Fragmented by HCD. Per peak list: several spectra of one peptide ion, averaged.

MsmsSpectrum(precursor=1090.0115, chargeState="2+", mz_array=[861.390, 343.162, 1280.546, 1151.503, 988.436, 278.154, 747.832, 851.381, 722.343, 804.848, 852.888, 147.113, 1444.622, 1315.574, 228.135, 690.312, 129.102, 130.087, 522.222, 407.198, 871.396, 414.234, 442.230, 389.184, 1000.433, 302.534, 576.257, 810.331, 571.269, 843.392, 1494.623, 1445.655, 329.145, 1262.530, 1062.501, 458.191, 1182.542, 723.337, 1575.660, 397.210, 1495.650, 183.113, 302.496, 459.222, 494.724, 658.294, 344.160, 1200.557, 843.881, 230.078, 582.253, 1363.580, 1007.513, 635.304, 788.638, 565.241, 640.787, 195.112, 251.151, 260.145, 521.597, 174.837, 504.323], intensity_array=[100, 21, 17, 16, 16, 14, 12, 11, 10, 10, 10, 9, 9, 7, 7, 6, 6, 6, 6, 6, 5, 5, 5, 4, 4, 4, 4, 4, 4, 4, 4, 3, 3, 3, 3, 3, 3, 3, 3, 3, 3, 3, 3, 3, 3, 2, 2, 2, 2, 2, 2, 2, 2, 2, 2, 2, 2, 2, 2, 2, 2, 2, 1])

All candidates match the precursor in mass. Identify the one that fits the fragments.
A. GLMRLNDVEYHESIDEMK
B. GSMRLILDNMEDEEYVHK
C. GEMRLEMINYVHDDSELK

Candidate A. Matched b and y ions per candidate: 17 for A, 1 for B and 2 for C.

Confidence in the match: confident, 99%
Ion assignments: 129.10 = y1-H2O; 130.09 = y1-NH3; 147.11 = y1; 228.14 = internal-LN; 230.08 = internal-ND; 260.15 = y2-H2O; 278.15 = y2; 329.15 = internal-NDV; 343.16 = internal-LND; 344.16 = internal-LND iso1; 389.18 = y3-H2O; 407.20 = y3; 442.23 = internal-LNDV; 458.19 = internal-NDVE; 522.22 = y4; 576.26 = y9 2+; 635.30 = y5; 640.79 = y10 2+; 690.31 = y11 2+; 722.34 = y6; 723.34 = y6 iso1; 747.83 = y12 2+; 804.85 = y13 2+; 851.38 = y7; 852.89 = y14-NH3 2+; 861.39 = y14 2+; 988.44 = y8; 1151.50 = y9; 1262.53 = y10-H2O; 1280.55 = y10; 1494.62 = y12; 1495.65 = y12 iso1